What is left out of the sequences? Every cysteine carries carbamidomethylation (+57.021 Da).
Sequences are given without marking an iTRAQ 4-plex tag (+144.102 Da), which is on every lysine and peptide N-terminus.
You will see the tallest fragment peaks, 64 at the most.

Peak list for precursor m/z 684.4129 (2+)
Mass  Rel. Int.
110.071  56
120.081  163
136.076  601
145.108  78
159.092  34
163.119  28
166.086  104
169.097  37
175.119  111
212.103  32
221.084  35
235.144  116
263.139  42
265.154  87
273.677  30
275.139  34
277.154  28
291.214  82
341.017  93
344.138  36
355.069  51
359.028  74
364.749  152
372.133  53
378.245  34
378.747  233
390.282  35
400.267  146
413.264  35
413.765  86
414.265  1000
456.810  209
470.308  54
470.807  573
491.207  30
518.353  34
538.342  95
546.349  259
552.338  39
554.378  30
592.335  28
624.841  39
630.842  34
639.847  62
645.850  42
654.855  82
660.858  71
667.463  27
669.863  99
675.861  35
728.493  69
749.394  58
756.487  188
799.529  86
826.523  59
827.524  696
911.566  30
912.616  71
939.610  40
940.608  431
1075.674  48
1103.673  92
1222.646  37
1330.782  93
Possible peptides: {"EKPLALYVF": "confident, 98%"}
PTMs: only the fixed ones | Intensity explained: 67% | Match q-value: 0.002 | Measured neutral mass: 1366.811 Da | Peptide ends: one end was not made by the enzyme
What each peak is: {"y1": 166.086, "y2": 265.154, "b2": 546.349, "b4": 756.487, "b4^2": 378.747, "b5": 827.524, "b5^2": 414.265, "b6": 940.608, "b6^2": 470.807, "b7": 1103.673, "b7^2": 552.338, "a2": 518.353, "a4": 728.493, "a5": 799.529, "a6": 912.616, "a7": 1075.674, "int YV-28": 235.144, "int YV": 263.139, "int LY": 277.154, "int KPLA": 554.378, "immonium F": 120.081, "immonium Y": 136.076, "cleaved tag": 145.108}

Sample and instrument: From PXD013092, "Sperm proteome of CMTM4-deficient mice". The sample originates from Mus musculus. Sample conditions: material: sperm; itraq mix: Cmtm4 knockout and wild type. Digestion was done with trypsin. These spectra were measured on Q Exactive.